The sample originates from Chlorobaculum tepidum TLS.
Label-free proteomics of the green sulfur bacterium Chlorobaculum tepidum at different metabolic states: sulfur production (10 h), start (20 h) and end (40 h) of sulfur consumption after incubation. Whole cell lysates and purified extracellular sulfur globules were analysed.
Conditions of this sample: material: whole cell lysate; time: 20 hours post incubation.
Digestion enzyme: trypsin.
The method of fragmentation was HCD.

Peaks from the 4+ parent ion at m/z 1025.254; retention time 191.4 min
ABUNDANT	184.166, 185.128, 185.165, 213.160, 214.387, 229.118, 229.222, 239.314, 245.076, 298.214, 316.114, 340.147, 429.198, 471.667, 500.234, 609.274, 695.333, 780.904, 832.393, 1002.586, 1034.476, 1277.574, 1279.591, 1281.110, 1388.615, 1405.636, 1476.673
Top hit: ALLDEAIVLIEDEDRYLFFENLAQDQTTHGGTFGEK
Assignment confidence: 0.60
Could also be: n/a
Ion assignments:
m/z 185.128: b2
m/z 316.114: int. DEA
m/z 695.333: y7
m/z 429.198: int. LDEA
m/z 832.393: y8
m/z 1476.673: y14
m/z 1034.476: y10
m/z 245.076: int. DE
m/z 1277.574: y12
m/z 229.118: int. LD
m/z 1388.615: y13-NH3
m/z 185.165: int. IV-CO
m/z 213.160: int. IV
m/z 298.214: b3
m/z 1405.636: y13